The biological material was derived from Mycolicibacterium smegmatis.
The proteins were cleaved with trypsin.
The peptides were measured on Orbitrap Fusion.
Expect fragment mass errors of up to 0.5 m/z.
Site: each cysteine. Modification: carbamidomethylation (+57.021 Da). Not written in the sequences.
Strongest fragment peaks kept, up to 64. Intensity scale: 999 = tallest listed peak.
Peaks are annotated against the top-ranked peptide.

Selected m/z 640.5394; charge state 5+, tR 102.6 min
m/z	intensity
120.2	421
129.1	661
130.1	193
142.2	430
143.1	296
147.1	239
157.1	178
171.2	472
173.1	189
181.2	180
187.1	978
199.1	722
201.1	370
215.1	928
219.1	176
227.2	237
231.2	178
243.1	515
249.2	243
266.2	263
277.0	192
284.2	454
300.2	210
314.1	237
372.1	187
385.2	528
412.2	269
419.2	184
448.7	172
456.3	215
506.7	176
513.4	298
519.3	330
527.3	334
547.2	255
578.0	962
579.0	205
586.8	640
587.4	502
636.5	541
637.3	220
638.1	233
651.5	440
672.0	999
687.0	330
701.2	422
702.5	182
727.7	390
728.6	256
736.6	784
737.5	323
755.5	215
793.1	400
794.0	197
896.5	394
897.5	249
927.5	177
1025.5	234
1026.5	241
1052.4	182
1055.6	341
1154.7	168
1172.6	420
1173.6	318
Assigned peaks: y11++ 672.0, a2+ 187.1, b12++ 578.0, b2+ 215.1, y12++ 736.6, y1-H2O+ 129.1, y9++ 586.8, y2+ 284.2, imm F 120.2, y9+ 1172.6, y13++ 793.1, y7+ 896.5, y9+ M+1 1173.6, y8++ 513.4, y3+ 412.2, y2-H2O+ 266.2, y7+ M+1 897.5, y1+ 147.1, y8+ 1025.5, a5+ 456.3, b12+ 1154.7
First choice: ITPTADAADLKGVDFVIEAVFENQELKHK (0.99)
Modifications: none | Precursor mass error: -0.1 ppm | Intensity explained: 45% | Bond coverage: 11 of 28 | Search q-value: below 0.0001 | Protein: 3-hydroxyacyl-CoA dehydrogenase (MSMEG_5720, A0R465) | Position in protein: 393-421 | Taxon: Mycolicibacterium smegmatis | Measured neutral mass: 3197.661 Da | Residues whose order the peaks leave open: I1-T2, P3-G12, V13-V16, A19-V20, N23-L26